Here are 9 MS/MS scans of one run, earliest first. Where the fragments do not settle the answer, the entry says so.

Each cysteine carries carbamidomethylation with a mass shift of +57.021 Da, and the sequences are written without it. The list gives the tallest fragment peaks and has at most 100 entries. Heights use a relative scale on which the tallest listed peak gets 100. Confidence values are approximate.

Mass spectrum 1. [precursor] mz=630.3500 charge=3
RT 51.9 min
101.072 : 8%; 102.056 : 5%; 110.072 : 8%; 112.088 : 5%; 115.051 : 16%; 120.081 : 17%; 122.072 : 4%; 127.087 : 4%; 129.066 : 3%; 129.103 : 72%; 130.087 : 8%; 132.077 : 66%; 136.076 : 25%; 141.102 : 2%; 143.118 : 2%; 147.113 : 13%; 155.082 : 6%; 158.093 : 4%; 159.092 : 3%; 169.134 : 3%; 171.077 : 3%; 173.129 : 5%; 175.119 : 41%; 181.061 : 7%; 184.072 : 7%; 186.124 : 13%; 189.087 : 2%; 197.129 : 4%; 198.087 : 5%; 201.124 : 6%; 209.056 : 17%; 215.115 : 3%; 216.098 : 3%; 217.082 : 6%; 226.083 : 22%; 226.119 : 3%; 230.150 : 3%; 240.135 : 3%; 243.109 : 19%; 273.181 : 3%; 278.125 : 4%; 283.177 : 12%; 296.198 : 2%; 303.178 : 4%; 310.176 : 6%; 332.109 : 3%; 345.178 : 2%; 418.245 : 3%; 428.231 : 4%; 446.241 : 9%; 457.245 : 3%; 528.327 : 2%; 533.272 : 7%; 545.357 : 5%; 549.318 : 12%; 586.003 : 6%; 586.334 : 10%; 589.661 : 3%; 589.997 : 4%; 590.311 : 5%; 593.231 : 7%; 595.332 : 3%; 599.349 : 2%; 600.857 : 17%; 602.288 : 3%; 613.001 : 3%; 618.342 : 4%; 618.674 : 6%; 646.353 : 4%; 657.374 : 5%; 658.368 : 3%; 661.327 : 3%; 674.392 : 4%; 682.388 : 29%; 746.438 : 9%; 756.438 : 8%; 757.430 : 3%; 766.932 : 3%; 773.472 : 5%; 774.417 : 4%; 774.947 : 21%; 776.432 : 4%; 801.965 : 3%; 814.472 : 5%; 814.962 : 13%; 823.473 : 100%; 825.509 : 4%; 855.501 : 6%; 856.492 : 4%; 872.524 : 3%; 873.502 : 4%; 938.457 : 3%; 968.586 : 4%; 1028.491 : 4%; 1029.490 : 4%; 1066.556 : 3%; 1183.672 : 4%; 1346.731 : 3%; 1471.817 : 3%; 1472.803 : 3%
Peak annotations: 823.473: y14++, 175.119: y1, 682.388: y11++, 136.076: imm(Y), 226.083: b2-NH3, 774.947: y13++, 243.109: b2, 600.857: y10++, 186.124: internal GK, 814.962: y14-NH3++, 549.318: y14+++, 283.177: internal PGK, 746.438: y12++, 446.241: internal PGKY, 756.438: y6-NH3, 101.072: imm(Q), 533.272: internal PGKYS, 855.501: y7-NH3, 155.082: internal PG, 198.087: internal SQ-H2O, 814.472: y14-H2O++, 773.472: y6, 545.357: y4, 112.088: imm(R-NH3), 657.374: y5-NH3, 102.056: imm(E), 1183.672: y10-NH3, 127.087: internal PG-CO, 968.586: y8-NH3, 158.093: y1-NH3, 674.392: y5, 661.327: internal PGKYSQ, 872.524: y7, 215.115: a2, 1346.731: y11-NH3, 216.098: internal SQ, 226.119: internal QP, 273.181: y4++, 528.327: y4-NH3
Possible sequences:
  NQPGKYSQLVVETIRR picked at isotope +1 - high

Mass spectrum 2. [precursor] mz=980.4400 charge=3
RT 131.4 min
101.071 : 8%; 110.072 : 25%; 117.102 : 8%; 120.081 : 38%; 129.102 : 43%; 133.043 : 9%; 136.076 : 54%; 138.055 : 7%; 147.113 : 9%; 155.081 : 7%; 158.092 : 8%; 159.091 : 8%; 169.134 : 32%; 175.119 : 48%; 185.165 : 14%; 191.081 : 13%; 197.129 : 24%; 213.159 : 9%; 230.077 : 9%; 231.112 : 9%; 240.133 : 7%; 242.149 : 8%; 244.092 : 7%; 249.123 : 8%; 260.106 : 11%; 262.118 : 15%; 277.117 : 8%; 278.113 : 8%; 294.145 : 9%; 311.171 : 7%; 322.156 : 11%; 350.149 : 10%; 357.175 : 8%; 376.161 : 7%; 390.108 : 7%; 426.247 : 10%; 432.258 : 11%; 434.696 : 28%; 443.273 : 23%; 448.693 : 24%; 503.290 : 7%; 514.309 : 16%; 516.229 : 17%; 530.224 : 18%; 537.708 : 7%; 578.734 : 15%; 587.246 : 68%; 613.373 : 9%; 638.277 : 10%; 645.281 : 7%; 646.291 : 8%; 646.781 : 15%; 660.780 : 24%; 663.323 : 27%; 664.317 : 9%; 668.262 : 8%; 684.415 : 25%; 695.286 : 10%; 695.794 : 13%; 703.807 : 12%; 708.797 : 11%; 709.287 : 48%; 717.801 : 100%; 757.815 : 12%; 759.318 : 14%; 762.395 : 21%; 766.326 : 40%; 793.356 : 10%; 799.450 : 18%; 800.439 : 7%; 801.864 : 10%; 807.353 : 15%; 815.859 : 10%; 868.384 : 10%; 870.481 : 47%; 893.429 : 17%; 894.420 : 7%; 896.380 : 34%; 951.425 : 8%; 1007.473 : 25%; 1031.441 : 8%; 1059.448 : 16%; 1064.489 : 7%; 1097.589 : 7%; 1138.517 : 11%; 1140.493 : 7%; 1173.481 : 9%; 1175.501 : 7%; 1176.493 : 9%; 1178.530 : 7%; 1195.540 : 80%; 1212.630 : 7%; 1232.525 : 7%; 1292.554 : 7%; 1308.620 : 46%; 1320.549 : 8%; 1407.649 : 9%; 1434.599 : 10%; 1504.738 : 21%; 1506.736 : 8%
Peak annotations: 717.801: b11++, 1195.540: y11, 587.246: b9++, 136.076: imm(Y), 709.287: b11-NH3++, 175.119: y1, 1308.620: y12, 766.326: b12++, 120.081: imm(F), 896.380: b7, 169.134: internal PV-CO, 663.323: y6, 1007.473: y9, 110.072: imm(H), 197.129: internal PV, 448.693: b7++, 660.780: b10++, 1504.738: y14, 762.395: y7, 530.224: b8++, 893.429: y8, 1059.448: b8, 807.353: b13-NH3++, 262.118: internal NF, 578.734: b9-NH3++, 185.165: internal VI-CO, 759.318: b6, 757.815: b12-NH3++, 708.797: b11-H2O++, 260.106: b2, 432.258: y4, 1138.517: y10, 868.384: a7, 1434.599: b11, 815.859: b13++, 213.159: internal VI, 133.043: imm(C(cam)), 1173.481: b9, 230.077: internal ND, 278.113: internal YN, 158.092: y1-NH3, 1320.549: b10, 646.291: y6-NH3, 1031.441: a8, 390.108: internal CND, 1292.554: a10, 311.171: internal NPV, 503.290: y5, 645.281: b5, 376.161: internal NFN
Possible sequences:
  VCNDRNHYNFNPVIGMNMVCAGSLR picked at isotope +1 - high

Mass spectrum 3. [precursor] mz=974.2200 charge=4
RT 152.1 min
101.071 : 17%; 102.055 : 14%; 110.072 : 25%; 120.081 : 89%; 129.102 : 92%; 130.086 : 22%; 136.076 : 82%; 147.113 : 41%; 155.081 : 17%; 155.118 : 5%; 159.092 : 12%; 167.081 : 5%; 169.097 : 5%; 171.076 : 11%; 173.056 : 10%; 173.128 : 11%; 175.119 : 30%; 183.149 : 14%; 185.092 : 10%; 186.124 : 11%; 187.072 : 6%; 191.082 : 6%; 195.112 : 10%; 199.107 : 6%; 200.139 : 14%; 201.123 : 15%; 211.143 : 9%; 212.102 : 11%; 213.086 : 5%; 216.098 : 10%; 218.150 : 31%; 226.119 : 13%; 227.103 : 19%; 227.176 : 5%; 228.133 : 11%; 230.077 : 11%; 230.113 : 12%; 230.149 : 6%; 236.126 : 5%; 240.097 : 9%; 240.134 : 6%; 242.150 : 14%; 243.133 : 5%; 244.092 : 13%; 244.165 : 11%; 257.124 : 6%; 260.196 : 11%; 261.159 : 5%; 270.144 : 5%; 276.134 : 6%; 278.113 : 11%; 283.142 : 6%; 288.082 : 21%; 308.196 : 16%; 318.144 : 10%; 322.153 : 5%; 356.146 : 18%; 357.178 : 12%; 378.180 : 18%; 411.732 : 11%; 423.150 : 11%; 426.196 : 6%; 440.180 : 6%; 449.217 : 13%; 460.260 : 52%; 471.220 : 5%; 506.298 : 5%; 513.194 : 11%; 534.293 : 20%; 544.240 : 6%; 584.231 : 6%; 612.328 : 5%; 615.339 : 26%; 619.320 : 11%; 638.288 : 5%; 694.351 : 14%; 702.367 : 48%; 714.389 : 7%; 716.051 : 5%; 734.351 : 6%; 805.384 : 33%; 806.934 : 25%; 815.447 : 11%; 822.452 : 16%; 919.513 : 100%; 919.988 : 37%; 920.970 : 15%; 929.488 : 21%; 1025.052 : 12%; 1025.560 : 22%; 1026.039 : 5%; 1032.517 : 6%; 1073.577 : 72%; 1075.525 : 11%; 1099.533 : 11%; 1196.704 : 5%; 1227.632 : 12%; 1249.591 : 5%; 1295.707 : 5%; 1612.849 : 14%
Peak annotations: 919.513: y9, 120.081: imm(F), 136.076: imm(Y), 1073.577: y20++, 460.260: y9++, 919.988: y17++, 175.119: y1, 806.934: y15++, 110.072: imm(H), 1025.560: y19++ 13C, 288.082: b3, 534.293: internal PPLPE, 101.071: imm(Q), 308.196: internal PPL, 822.452: y8, 102.055: imm(E), 1612.849: y15, 1025.052: y19++, 411.732: y8++, 318.144: internal PGY, 173.056: b2, 544.240: internal PEPGY, 612.328: y6, 716.051: y20+++, 1295.707: y12
Possible sequences:
  GDDYFNYNVQQTSTNPPLPEPGYFTKPPIAAHASR picked at isotope +1 - moderate
  GDDYFNYN[Deamidated]VQQTSTNPPLPEPGYFTKPPIAAHASR - very low
  GDDYFN[Deamidated]YNVQQTSTNPPLPEPGYFTKPPIAAHASR - very low

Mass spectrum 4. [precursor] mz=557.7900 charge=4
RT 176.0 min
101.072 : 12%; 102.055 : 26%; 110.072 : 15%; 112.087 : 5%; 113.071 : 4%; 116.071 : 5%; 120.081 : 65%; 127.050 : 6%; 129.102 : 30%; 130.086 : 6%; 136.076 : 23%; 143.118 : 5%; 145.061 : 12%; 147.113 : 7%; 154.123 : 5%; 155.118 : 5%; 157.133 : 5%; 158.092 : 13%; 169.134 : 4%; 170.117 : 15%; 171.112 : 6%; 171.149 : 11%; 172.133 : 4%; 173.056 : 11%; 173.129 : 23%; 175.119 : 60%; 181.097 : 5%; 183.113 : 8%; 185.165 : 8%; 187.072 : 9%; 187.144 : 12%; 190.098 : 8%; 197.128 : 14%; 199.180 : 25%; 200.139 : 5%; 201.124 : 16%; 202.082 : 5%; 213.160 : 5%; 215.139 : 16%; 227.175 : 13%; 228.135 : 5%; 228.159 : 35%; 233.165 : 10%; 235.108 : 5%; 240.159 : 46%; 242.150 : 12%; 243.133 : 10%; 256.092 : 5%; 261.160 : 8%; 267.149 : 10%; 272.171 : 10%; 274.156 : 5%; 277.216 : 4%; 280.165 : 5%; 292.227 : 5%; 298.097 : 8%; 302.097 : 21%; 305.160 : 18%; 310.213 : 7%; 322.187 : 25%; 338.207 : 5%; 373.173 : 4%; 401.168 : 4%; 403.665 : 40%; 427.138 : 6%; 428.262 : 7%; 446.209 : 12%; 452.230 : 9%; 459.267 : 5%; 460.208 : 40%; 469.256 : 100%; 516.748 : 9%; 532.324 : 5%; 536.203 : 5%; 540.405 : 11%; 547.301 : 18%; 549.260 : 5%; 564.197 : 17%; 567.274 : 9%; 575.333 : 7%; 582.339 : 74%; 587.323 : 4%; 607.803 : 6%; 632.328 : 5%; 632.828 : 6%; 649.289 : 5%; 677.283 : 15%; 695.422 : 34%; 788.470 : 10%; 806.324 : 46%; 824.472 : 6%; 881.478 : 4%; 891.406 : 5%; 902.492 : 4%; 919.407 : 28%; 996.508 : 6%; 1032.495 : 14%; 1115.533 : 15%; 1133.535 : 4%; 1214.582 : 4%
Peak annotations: 469.256: y3, 582.339: y4, 120.081: imm(F), 175.119: y1, 806.324: b6, 403.665: b6++, 460.208: b7++, 695.422: y5, 919.407: b7, 102.055: imm(E), 199.180: internal IL-CO, 322.187: y2, 173.129: internal TV-CO, 305.160: y2-NH3, 564.197: b4, 215.139: internal LT, 201.124: internal TV, 1115.533: b9-H2O, 677.283: b5, 110.072: imm(H), 1032.495: b8, 197.128: internal LT-H2O, 227.175: internal IL, 158.092: y1-NH3, 187.144: internal LT-CO, 233.165: internal LF-CO, 243.133: internal IE, 567.274: b9++, 516.748: b8++, 187.072: internal GE, 452.230: y3-NH3, 298.097: b2, 183.113: internal TV-H2O, 261.160: internal LF, 824.472: y6, 607.803: b10-H2O++, 427.138: b3, 649.289: a5, 536.203: a4, 112.087: imm(R-NH3), 881.478: y7, 1133.535: b9
Possible sequences:
  CHEHIEILTVNGELLFFR picked at isotope +1 - moderate
  CHEHIEILTVN[Deamidated]GELLFFR - very low

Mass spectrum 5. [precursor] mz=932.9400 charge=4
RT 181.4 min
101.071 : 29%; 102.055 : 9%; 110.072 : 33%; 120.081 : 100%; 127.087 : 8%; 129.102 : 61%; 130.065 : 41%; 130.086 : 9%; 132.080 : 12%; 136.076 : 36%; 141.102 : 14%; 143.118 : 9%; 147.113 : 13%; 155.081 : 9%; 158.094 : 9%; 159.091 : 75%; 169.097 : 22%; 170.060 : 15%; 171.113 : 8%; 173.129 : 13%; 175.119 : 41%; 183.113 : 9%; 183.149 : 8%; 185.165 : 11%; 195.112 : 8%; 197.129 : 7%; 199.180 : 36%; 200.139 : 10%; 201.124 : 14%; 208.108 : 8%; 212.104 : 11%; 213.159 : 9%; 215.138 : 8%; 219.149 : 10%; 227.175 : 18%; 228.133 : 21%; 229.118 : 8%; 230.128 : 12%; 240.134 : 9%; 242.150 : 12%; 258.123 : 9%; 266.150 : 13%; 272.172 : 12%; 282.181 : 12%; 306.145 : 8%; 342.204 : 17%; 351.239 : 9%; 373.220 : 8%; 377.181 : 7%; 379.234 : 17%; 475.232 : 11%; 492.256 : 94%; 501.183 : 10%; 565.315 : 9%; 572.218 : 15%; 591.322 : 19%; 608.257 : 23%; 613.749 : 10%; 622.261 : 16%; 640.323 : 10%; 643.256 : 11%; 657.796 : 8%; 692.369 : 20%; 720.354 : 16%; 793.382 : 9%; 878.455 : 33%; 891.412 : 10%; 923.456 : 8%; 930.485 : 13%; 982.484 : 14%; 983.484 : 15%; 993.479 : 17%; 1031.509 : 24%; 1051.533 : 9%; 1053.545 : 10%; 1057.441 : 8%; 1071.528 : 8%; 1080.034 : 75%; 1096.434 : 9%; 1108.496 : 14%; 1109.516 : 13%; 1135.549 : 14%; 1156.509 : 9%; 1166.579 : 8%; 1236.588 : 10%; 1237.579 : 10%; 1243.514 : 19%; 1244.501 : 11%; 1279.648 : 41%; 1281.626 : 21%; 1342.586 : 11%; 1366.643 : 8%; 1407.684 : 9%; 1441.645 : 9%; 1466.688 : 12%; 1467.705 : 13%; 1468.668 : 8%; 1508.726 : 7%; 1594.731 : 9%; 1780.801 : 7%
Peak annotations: 120.081: imm(F), 492.256: y4, 159.091: imm(W), 1080.034: y18++, 175.119: y1, 136.076: imm(Y), 878.455: y7, 110.072: imm(H), 101.071: imm(Q), 1031.509: y17++, 169.097: internal PA, 692.369: y6, 591.322: y5, 1243.514: b11, 379.234: internal PPAL, 993.479: y8, 622.261: b11++, 720.354: y18+++, 1108.496: y9, 201.124: internal TV, 1135.549: y19-H2O++, 141.102: internal PA-CO, 173.129: internal TV-CO, 266.150: internal PPA, 282.181: internal PAL, 1466.688: y12, 230.128: a2, 1342.586: b12, 475.232: y4-NH3, 613.749: b11-NH3++, 1236.588: y10, 258.123: b2, 183.113: internal TV-H2O, 1096.434: b10, 158.094: y1-NH3, 102.055: imm(E), 565.315: internal PPALW, 1441.645: b13, 1594.731: y13, 195.112: internal PP, 229.118: internal VQ[Deamidated], 1071.528: y18-NH3++, 1780.801: y14, 197.129: internal VP
Possible sequences:
  WAEDQHSQGGFVVQ[Deamidated]PPALWQTEKDDWTVPYGR - low
  WAEDQHSQGGFVVQPPALWQTEKDDWTVPYGR picked at isotope +1 - low

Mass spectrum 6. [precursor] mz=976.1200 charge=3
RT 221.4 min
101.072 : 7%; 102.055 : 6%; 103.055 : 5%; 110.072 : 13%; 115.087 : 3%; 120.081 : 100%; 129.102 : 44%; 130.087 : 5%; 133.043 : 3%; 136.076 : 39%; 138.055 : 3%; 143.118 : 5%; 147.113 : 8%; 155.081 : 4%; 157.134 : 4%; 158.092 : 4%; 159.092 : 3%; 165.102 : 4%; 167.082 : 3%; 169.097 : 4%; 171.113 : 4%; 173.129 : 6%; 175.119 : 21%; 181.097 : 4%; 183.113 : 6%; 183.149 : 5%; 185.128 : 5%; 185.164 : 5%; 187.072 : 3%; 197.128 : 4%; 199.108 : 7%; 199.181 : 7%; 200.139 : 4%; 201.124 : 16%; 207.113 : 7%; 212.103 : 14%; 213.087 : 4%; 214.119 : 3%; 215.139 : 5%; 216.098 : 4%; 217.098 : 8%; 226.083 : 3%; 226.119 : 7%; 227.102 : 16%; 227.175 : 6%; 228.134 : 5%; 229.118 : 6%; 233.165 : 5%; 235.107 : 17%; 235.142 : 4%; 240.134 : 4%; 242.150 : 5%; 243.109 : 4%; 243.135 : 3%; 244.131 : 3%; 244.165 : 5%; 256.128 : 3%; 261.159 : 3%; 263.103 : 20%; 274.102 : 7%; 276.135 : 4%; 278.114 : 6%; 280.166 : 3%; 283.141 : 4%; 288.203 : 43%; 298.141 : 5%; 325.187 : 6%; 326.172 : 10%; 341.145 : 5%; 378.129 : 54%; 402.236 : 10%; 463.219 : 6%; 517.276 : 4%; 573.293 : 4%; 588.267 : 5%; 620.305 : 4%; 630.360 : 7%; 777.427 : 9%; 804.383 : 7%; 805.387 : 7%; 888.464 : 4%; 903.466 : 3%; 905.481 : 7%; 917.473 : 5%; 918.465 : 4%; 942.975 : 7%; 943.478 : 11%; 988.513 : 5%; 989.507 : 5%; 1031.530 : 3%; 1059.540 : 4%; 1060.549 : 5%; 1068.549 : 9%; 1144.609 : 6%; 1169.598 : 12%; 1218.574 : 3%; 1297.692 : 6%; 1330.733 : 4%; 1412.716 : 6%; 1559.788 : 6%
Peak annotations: 120.081: imm(F), 378.129: b3, 288.203: y2, 136.076: imm(Y), 175.119: y1, 263.103: b2, 235.107: a2, 201.124: internal LS, 227.102: internal PE, 1169.598: y9, 943.478: y15++ 13C, 326.172: internal PEV, 1068.549: y8, 777.427: y6, 199.108: internal PE-CO, 101.072: imm(Q), 274.102: internal SGE, 630.360: y5, 942.975: y15++, 905.481: y7, 1559.788: y12, 1297.692: y10, 1412.716: y11, 183.113: internal LS-H2O, 173.129: internal LS-CO, 102.055: imm(E), 229.118: internal DL, 233.165: internal FL-CO, 228.134: internal LN, 588.267: internal PEVFD, 276.135: internal QF, 200.139: internal LN-CO, 213.087: internal N[Deamidated]P, 517.276: y4, 888.464: y7-NH3, 158.092: y1-NH3, 261.159: internal FL, 187.072: internal GE, 244.131: internal DK, 1218.574: y20++
Possible sequences:
  FDDLSGEYN[Deamidated]PEVFDKTYQFLNDIR - very high

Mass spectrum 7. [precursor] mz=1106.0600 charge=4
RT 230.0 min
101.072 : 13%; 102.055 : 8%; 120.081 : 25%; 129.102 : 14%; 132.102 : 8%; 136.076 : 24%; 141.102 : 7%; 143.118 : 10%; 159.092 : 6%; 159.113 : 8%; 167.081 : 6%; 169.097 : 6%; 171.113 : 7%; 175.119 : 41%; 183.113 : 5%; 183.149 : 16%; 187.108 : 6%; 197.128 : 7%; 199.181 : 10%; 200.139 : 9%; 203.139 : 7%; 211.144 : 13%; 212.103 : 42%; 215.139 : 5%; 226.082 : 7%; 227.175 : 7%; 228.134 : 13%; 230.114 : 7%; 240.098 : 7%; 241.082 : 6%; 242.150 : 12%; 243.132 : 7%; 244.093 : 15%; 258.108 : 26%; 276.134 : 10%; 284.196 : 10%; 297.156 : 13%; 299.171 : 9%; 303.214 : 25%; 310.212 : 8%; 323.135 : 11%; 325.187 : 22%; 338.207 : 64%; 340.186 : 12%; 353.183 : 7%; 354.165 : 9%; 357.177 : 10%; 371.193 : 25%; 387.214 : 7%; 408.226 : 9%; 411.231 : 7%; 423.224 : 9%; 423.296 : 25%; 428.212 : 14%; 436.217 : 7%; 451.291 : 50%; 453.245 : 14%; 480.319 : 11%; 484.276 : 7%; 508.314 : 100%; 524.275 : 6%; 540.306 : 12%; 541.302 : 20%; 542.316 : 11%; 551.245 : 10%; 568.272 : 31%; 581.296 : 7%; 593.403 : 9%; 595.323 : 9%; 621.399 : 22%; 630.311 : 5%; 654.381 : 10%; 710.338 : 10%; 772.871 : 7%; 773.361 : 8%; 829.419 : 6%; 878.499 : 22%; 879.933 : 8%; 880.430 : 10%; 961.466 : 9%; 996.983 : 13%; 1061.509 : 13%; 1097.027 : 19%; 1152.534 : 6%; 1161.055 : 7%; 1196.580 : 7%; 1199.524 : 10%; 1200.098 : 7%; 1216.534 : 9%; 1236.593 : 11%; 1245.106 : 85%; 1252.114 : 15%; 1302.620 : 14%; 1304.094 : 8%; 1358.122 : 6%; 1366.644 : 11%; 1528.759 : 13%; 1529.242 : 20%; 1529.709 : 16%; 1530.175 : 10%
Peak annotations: 508.314: b5-NH3, 1245.106: y20++, 338.207: b3-NH3, 451.291: b4-NH3, 212.103: internal PN, 175.119: y1, 568.272: internal PNIQD, 258.108: internal QE, 371.193: internal IQE, 303.214: y2, 136.076: imm(Y), 621.399: b6-NH3, 878.499: b8-NH3, 325.187: internal PNI, 1097.027: y17++, 244.093: internal NE, 453.245: internal PNIQ, 428.212: internal GIQE, 1302.620: y21++, 1528.759: y25++, 228.134: internal LN, 996.983: y15++, 1061.509: y16++, 297.156: internal PAQ, 101.072: a1, 242.150: b2, 1236.593: y20-NH3++, 1366.644: y22++, 143.118: internal LG-CO, 880.430: y13++ 13C, 284.196: internal LLG, 357.177: internal LNE, 199.181: internal IL-CO, 299.171: internal GIQ, 354.165: y5-NH3++, 200.139: internal LN-CO, 961.466: y14++, 595.323: y4, 879.933: y13++, 102.055: imm(E), 227.175: internal IL, 772.871: y11++, 171.113: internal LG, 353.183: internal IQE-H2O, 1161.055: y18++, 240.098: internal QE-H2O, 484.276: internal IQEL, 226.082: internal NE-H2O, 197.128: internal TI-H2O, 1196.580: y19++, 141.102: internal PA-CO, 230.114: internal QE-CO, 829.419: y12++, 1358.122: y22-NH3++, 169.097: internal PA, 1152.534: y18-NH3++, 215.139: internal TI
Possible sequences:
  QILLGIQELLNEPNIQDPAQAEAYTIYCQNRVEYEKR picked at isotope +1 - very low
  Q[Deamidated]ILLGIQELLNEPNIQDPAQAEAYTIYCQNRVEYEKR - very low
  QILLGIQELLNEPN[Deamidated]IQDPAQAEAYTIYCQNRVEYEKR - very low
  QILLGIQELLN[Deamidated]EPNIQDPAQAEAYTIYCQNRVEYEKR - very low

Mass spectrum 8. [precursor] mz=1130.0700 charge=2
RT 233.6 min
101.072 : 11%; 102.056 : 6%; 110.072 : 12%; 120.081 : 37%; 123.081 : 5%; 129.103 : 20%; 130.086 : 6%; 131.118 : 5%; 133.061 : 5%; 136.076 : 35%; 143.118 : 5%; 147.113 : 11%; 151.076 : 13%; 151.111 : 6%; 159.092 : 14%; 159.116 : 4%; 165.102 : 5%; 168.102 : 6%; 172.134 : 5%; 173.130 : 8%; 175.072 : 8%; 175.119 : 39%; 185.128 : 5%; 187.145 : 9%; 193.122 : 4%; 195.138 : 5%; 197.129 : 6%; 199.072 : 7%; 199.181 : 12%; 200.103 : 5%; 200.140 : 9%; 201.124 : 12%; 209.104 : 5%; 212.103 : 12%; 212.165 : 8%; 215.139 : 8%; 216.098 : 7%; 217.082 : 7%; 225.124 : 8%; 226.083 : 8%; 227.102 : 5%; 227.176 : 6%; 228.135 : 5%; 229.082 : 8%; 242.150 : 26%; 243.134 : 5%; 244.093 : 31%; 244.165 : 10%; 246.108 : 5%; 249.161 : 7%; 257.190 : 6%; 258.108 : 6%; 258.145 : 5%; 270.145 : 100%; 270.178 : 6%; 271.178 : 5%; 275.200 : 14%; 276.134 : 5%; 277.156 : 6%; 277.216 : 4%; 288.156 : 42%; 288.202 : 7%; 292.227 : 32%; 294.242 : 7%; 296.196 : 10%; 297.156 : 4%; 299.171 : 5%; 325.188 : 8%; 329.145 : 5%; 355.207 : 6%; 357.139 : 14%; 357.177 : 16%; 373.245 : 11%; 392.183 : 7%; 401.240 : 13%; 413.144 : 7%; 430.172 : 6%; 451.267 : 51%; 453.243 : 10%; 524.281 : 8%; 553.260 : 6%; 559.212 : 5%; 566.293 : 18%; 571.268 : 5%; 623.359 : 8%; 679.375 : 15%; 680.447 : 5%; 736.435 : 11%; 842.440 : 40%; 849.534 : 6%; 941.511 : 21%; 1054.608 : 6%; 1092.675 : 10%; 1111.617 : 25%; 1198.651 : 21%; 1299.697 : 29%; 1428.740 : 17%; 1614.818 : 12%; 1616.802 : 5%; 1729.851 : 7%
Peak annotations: 270.145: b3-H2O, 451.267: y3, 288.156: b3, 842.440: y6, 175.119: y1, 136.076: imm(Y), 244.093: internal QD, 1299.697: y11, 242.150: internal IQ, 1111.617: y9, 941.511: y7, 1198.651: y10, 566.293: y4, 1428.740: y12, 357.177: internal IQD, 679.375: y5, 159.092: imm(W), 401.240: b4, 201.124: internal SL, 1614.818: y13, 199.181: internal LI-CO, 101.072: imm(Q), 373.245: a4, 173.130: internal SL-CO, 175.072: b2, 288.202: y2, 392.183: internal YLD, 216.098: internal QD-CO, 1729.851: y14, 249.161: internal YL-CO, 102.056: imm(E), 277.156: internal YL, 430.172: internal QDW, 227.176: internal LI, 246.108: internal TSG, 559.212: internal QDWE, 258.145: internal SGL, 271.178: y2-NH3
Possible sequences:
  SSLIQDWETSGLVYLDYIR picked at isotope +1 - high

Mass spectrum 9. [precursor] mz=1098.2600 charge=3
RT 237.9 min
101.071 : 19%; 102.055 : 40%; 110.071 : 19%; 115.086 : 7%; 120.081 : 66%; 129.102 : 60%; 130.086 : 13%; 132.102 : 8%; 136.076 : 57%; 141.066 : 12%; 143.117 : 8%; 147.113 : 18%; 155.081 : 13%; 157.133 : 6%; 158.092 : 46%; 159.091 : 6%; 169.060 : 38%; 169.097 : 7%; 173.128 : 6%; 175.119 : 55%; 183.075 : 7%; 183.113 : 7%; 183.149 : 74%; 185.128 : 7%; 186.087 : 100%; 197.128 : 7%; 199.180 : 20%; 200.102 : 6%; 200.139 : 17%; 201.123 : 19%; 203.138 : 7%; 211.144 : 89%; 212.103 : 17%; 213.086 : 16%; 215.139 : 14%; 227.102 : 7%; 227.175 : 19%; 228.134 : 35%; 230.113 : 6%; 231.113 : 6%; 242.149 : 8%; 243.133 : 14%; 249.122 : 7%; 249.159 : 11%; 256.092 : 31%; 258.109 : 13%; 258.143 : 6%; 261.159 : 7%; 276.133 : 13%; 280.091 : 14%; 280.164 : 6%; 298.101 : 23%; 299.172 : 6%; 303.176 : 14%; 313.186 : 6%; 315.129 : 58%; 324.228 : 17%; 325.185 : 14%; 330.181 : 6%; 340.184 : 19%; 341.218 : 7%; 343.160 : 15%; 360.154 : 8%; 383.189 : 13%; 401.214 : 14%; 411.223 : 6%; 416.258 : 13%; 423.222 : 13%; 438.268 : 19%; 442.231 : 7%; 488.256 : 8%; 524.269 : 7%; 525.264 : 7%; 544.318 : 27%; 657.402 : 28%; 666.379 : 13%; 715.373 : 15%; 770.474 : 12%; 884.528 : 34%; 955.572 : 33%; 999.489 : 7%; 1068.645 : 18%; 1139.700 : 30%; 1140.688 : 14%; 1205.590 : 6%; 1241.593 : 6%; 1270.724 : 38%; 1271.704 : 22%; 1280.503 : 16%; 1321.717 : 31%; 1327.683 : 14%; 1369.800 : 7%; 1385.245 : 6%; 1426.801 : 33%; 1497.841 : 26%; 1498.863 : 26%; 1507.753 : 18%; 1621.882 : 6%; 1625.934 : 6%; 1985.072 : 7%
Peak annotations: 186.087: b2, 120.081: imm(F), 315.129: b3, 175.119: y1, 158.092: a2, 102.055: imm(E), 169.060: b2-NH3, 1270.724: y11, 228.134: internal AGV, 884.528: y7, 955.572: y8, 1426.801: y13, 1139.700: y10, 657.402: y5, 544.318: y4, 1497.841: y14, 298.101: b3-NH3, 340.184: internal EPL, 438.268: internal PLIN, 101.071: imm(Q), 1068.645: y9, 324.228: internal PLI, 343.160: internal NLD, 303.176: y2, 1327.683: y24++, 416.258: y3, 666.379: internal PLINLD, 770.474: y6, 360.154: internal PDF, 341.218: internal LIN, 1369.800: y12, 1985.072: y18, 442.231: internal NLDV, 525.264: b5, 1625.934: y15, 299.172: internal LAN, 411.223: internal AEPL
Possible sequences:
  NAEPLINLDVNNPDFKAGVMALANLLQIQR picked at isotope +1 - high

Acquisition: The origin of the sample is Homo sapiens. Recorded for this sample: material: peripheral blood mononuclear cells; treatment: untreated control; extract: nuclear proteins; method: Q Exactive LC-MS/MS. Protease: trypsin. Method used for fragmentation: HCD.